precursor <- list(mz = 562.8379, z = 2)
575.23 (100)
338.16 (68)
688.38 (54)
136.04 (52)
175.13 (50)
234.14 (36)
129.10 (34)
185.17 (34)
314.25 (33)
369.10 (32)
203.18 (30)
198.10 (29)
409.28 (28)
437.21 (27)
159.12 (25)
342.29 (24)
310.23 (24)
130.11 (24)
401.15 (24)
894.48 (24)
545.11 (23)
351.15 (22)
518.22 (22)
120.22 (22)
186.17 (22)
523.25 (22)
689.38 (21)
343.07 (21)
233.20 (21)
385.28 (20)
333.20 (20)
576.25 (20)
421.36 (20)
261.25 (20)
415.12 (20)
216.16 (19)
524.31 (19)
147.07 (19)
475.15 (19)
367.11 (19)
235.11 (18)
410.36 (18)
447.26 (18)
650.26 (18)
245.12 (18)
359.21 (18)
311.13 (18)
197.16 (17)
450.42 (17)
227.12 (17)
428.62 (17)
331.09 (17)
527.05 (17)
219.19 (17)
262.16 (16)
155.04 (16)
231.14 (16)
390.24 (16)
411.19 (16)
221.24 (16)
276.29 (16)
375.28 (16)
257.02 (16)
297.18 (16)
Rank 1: (pyro)-QLLVIGAGGVSK [99%]
Elemental formula: C51H89N13O15 | Matched intensity: 33% | Backbone bonds with an ion: 9 of 11 | Stretches of unproven order: Q1-L3
Identified fragments:
575.23 (100) "y7"
338.16 (68) "b3"
688.38 (54) "y8"
136.04 (52) "?"
175.13 (50) "?"
234.14 (36) "y2"
129.10 (34) "y1-H2O"
185.17 (34) "?"
314.25 (33) "?"
369.10 (32) "?"
203.18 (30) "?"
198.10 (29) "?"
409.28 (28) "a4"
437.21 (27) "b4"
159.12 (25) "?"
342.29 (24) "?"
310.23 (24) "a3"
130.11 (24) "?"
401.15 (24) "?"
894.48 (24) "?"
545.11 (23) "?"
351.15 (22) "?"
518.22 (22) "y6"
120.22 (22) "?"
186.17 (22) "?"
523.25 (22) "?"
689.38 (21) "y8 iso1"
343.07 (21) "?"
233.20 (21) "?"
385.28 (20) "?"
333.20 (20) "y3"
576.25 (20) "y7 iso1"
421.36 (20) "?"
261.25 (20) "?"
415.12 (20) "?"
216.16 (19) "?"
524.31 (19) "?"
147.07 (19) "y1"
475.15 (19) "?"
367.11 (19) "?"
235.11 (18) "?"
410.36 (18) "?"
447.26 (18) "y5"
650.26 (18) "?"
245.12 (18) "?"
359.21 (18) "?"
311.13 (18) "?"
197.16 (17) "a2"
450.42 (17) "?"
227.12 (17) "?"
428.62 (17) "?"
331.09 (17) "?"
527.05 (17) "?"
219.19 (17) "?"
262.16 (16) "?"
155.04 (16) "?"
231.14 (16) "?"
390.24 (16) "y4"
411.19 (16) "?"
221.24 (16) "?"
276.29 (16) "?"
375.28 (16) "?"
257.02 (16) "?"
297.18 (16) "?"

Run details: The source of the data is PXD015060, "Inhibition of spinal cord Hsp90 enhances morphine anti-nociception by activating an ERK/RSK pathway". Sample species: Mus musculus. Spinal cord lysates (100 µg) separated by 10% SDS-PAGE, Coomassie stained, each lane cut into six slices, in-gel trypsin digestion, C18 desalting; LC-MS/MS on Orbitrap Fusion Lumos. Conditions of this sample: material: spinal cord lysate; extract: SDS-PAGE gel slice, in-gel trypsin digest. The mass spectrometer was Orbitrap Fusion Lumos. MS2 resolution: low (0.5 m/z tolerance).